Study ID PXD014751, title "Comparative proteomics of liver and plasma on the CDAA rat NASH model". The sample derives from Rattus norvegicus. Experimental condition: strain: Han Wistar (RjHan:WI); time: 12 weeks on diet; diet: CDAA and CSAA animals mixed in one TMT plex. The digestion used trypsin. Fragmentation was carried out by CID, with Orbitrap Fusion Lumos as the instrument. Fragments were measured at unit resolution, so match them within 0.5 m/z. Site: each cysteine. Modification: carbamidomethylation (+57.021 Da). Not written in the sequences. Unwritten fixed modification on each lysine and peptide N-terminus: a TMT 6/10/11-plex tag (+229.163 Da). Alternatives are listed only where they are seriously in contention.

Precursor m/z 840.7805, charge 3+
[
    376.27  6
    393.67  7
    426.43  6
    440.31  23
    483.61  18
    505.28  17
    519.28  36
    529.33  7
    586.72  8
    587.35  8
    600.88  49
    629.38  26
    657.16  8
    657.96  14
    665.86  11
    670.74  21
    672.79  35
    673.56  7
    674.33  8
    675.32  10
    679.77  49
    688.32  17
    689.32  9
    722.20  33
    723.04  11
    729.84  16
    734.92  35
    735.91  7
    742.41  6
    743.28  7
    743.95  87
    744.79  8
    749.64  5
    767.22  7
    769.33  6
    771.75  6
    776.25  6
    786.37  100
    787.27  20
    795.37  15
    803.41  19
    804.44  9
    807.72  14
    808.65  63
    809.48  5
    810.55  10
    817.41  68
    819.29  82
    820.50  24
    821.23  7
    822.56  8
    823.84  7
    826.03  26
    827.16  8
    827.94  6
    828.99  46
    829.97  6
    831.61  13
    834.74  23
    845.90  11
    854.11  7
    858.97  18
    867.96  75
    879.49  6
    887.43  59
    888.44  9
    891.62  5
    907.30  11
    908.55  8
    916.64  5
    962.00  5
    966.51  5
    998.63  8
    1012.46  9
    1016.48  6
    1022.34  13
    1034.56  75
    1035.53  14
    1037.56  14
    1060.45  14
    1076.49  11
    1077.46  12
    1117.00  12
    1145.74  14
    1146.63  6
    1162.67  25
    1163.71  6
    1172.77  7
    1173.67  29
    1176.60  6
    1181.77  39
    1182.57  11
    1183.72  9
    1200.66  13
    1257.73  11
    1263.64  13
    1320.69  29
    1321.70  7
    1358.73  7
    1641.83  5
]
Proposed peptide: KYESAYGTQFTPCQLLR (0.99)
Theoretical neutral mass: 2519.3248 Da
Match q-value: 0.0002
Species: Rattus norvegicus
Observed mass: 2519.320 Da
Peak identities: 440.31 is b3²⁺; 519.28 is b5²⁺; 529.33 is y4; 587.35 is b1; 600.88 is b6²⁺; 629.38 is b7²⁺; 679.77 is b8²⁺; 734.92 is b9-H2O²⁺; 742.41 is y12²⁺; 743.95 is b9²⁺; 786.37 is y6; 787.27 is y6 iso1; 808.65 is b10-H2O²⁺; 817.41 is b10²⁺; 834.74 is prec-H2O³⁺; 858.97 is b11-H2O²⁺; 867.96 is b11²⁺; 879.49 is b3; 887.43 is y7; 888.44 is y7 iso1; 916.64 is b12²⁺; 966.51 is b4; 1034.56 is y8; 1035.53 is y8 iso1; 1037.56 is b5; 1060.45 is b14²⁺; 1117.00 is b15²⁺; 1162.67 is y9; 1163.71 is y9 iso1; 1173.67 is b16²⁺; 1200.66 is b6; 1257.73 is b7; 1263.64 is y10; 1320.69 is y11; 1321.70 is y11 iso1; 1358.73 is b8; 1641.83 is y14